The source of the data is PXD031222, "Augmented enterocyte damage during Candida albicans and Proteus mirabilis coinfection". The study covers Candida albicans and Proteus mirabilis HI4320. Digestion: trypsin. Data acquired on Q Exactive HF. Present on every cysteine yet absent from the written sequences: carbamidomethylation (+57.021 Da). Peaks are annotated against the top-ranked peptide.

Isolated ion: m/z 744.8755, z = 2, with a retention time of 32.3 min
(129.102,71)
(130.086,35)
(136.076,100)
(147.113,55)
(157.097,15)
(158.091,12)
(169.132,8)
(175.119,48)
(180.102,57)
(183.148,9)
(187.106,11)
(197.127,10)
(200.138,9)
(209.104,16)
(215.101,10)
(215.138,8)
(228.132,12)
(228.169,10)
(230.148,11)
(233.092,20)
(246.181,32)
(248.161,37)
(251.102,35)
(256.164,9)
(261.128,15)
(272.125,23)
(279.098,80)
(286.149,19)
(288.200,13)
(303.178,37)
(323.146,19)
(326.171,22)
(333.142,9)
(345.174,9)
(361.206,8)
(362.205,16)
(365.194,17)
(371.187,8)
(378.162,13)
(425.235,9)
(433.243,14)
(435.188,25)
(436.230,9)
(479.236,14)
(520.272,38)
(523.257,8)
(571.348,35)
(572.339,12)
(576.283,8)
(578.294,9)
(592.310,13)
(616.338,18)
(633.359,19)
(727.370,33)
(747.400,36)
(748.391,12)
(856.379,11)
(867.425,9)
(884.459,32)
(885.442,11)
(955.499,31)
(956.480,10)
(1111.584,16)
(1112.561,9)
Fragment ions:
ion	m/z
y1-H2O	129.10
y1-NH3	130.09
imm. Y	136.08
y1	147.11
internal VG	157.10
internal DV-CO	187.11
internal NI-CO	200.14
internal AH	209.10
internal DV	215.10
internal NI	228.13
y2-H2O	230.15
y2	248.16
a2	251.10
internal VGV	256.16
internal DVG	272.13
b2	279.10
internal AHN	323.15
y3-NH3	345.17
y3	362.21
y7-H2O^2	365.19
b3	378.16
y4	433.24
b4	435.19
internal AHNI	436.23
y5	520.27
y6	633.36
y7	747.40
y8-NH3	867.43
y8	884.46
y9	955.50
y11	1111.58
Best match: YDVGVAHNISANTK
How sure: firm
Lower-ranked matches: none found
Share of listed intensity explained: 60% | Bonds covered: 12 of 13 | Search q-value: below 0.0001 | Protein match: Probable amidohydrolase (PMI1259, B4F2U7) | Position in protein: 289-302 | Precursor neutral mass: 1487.736 Da | Order not shown by the fragments: Y1-D2